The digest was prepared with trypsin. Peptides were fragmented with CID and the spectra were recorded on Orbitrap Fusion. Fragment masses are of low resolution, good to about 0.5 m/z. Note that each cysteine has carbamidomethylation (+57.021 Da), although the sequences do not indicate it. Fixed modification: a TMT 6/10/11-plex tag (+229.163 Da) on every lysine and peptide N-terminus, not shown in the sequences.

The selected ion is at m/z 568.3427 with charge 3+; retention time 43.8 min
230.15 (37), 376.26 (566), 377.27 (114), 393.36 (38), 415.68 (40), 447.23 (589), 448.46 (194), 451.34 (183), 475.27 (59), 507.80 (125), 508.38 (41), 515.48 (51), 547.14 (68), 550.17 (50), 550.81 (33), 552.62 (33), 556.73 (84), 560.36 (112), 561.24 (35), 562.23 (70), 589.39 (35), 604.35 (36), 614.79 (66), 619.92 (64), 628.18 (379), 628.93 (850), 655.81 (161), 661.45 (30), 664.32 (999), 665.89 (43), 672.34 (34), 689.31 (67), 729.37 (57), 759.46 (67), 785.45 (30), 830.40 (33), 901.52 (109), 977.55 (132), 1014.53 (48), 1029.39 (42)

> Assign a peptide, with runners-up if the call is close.
1. EIMQVALNQAK [confident]

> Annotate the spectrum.
- b10^2, 664.32
- b9^2, 628.93
- y2, 447.23
- y1, 376.26
- b6^2, 451.34
- b10-18^2 or b10-17^2, 655.81
- b7^2, 507.80
- y1+i, 377.27
- b6, 901.52
- y4, 689.31
- b9-18^2, 619.92
- b7, 1014.53
- b5^2, 415.68
- y4-17, 672.34
- b5, 830.40
- y8^2, 550.81
- y5-17, 785.45

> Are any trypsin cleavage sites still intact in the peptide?
Zero missed sites.

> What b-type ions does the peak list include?
b5, b6, b7, b9 and b10.

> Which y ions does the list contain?
y1, y2, y4 and y8.